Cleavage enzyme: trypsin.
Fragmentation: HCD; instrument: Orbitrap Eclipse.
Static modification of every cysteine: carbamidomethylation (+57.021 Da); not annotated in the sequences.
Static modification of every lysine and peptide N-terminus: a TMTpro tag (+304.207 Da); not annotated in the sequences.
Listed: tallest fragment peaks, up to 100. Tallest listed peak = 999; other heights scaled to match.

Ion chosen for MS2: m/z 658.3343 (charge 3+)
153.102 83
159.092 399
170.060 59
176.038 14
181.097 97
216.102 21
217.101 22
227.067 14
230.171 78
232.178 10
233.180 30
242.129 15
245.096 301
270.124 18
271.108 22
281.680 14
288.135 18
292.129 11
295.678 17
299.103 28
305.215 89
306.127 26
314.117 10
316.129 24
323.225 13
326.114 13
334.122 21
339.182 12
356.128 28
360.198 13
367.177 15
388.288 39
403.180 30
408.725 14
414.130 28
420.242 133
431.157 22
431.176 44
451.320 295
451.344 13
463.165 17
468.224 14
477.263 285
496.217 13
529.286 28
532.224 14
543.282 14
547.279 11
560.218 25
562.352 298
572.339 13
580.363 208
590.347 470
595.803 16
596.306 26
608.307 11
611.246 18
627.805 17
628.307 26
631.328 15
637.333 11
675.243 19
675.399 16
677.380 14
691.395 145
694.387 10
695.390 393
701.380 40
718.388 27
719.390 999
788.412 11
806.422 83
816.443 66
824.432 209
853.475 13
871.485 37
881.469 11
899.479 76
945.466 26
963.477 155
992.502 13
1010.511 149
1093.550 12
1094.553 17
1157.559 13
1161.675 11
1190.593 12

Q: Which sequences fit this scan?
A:
1. DGIEPM[Oxidation]WEDEK, probability 99%

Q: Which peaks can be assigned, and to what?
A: 159.09 -> imm W | 217.10 -> internal-PM[Oxidation]-28 | 245.10 -> internal-PM[Oxidation] | 281.68 -> y2-18^2+ | 288.14 -> internal-WE-28 | 305.22 -> whole tag | 306.13 -> internal-M[Oxidation]W-28 | 316.13 -> internal-WE | 334.12 -> internal-M[Oxidation]W | 420.24 -> b1 | 431.16 -> internal-WED | 431.18 -> internal-PM[Oxidation]W | 451.32 -> y1 | 463.17 -> internal-M[Oxidation]WE | 477.26 -> b2 | 560.22 -> internal-EPM[Oxidation]W | 562.35 -> a3 | 572.34 -> b3-18 | 580.36 -> y2 | 590.35 -> b3 | 595.80 -> y7-64^2+ | 627.81 -> y7^2+ | 628.31 -> y7^2+ iso1 | 675.24 -> internal-PM[Oxidation]WED | 677.38 -> y3-18 | 691.40 -> a4 | 695.39 -> y3 | 701.38 -> b4-18 | 719.39 -> b4 | 806.42 -> y4-18 | 816.44 -> b5 | 824.43 -> y4 | 899.48 -> b6-64 | 945.47 -> b6-18 | 963.48 -> b6 | 992.50 -> y5-18 | 1010.51 -> y5 | 1093.55 -> y6-64

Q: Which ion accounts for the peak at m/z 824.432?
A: Peak m/z 824.432 -> y4: the last 4 residues (EDEK), charge 1+.